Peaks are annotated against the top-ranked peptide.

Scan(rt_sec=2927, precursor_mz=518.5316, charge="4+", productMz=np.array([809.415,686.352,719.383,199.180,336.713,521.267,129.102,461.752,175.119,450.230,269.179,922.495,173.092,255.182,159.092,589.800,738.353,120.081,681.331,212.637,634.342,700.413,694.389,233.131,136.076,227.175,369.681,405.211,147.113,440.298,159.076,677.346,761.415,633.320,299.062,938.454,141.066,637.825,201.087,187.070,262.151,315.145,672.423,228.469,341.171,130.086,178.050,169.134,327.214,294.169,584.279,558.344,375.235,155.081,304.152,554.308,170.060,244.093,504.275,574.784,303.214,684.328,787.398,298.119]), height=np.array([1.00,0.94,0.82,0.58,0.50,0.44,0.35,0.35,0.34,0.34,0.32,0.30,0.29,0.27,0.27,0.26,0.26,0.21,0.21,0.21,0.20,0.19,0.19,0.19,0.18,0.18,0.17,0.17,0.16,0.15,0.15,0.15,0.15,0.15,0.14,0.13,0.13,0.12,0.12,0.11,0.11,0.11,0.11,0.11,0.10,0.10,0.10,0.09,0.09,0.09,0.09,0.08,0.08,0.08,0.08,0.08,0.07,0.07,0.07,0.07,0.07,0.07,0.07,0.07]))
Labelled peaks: 175.119 y1 +R | 262.151 y2 +S | 450.230 y4 +ST | 521.267 y5 +A | 637.825 y12++ | 686.352 y13++ +P | 504.275 y18++++ | 327.214 b3 +GIR | 440.298 b4 +I | 269.179 b5++ +P | 700.413 b6 +Y | 719.383 b13++ | 677.346 y13-H2O++ | 672.423 a6 | 136.076 Y immonium
Candidate: GIRIPYPGRSPQDLASTSR [almost certain]
Modified residues: none; Molecular formula: C89H147N29O28; Mass error: +0.1 ppm; Cleavages seen: 11 of 18; From protein: Chromobox protein homolog 8 (CBX8, Q9HC52); Species: Homo sapiens; Neutral mass: 2070.097 Da; Order not shown by the fragments: I2-R3, G8-D13, S16-T17

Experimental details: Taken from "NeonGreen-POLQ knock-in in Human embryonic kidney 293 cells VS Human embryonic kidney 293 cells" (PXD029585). Source species: Homo sapiens. Proteins were cut into peptides with trypsin. Acquisition: HCD on Orbitrap Exploris 480.